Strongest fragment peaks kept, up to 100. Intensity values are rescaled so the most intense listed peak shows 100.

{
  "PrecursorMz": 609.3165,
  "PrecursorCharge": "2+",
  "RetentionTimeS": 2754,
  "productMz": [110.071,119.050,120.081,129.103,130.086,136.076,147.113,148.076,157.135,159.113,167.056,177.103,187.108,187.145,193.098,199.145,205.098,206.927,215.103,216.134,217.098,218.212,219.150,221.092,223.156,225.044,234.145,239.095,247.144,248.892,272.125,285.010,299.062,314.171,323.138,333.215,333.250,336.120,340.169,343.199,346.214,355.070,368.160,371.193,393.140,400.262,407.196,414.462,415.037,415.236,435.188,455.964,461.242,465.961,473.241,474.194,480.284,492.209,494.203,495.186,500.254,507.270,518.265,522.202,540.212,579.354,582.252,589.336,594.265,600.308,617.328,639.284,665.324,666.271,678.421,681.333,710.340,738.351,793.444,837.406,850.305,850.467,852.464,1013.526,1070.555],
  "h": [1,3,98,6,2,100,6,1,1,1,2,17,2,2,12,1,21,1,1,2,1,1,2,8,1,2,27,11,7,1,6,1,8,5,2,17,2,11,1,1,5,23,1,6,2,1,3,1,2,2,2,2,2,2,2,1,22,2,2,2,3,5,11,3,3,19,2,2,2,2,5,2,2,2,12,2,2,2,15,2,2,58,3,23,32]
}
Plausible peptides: {"FGYGDVVFVSK": "99%"}
Calculated monoisotopic mass: 1216.6128 Da; Precursor error: +4.6 ppm; Bonds covered: 10 of 10; Species: Homo sapiens; Measured neutral mass: 1216.618 Da
Peak assignments:
136.076: imm Y
120.081: imm F
850.467: y8
1070.555: y10
234.145: y2
1013.526: y9
480.284: y4
205.098: b2
579.354: y5
177.103: a2
333.215: y3
793.444: y7
678.421: y6
193.098: internal GY-CO
336.120: internal YGD
221.092: internal GY
247.144: internal VF
129.103: y1-H2O
147.113: y1
371.193: internal GDVV
272.125: internal GDV
507.270: y9^2
346.214: internal VVF
314.171: internal DVV
540.212: b5
522.202: b5-H2O
393.140: internal GYGD
219.150: internal VF-CO
216.134: y2-H2O
435.188: internal YGDV
461.242: internal DVVF
738.351: b7
600.308: precursor-H2O^2
130.086: y1-NH3
187.108: internal VS
639.284: b6
340.169: a3
368.160: b3
215.103: internal DV
199.145: internal VV
159.113: internal VS-CO

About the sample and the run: Source organism: Homo sapiens. Fragmented using HCD.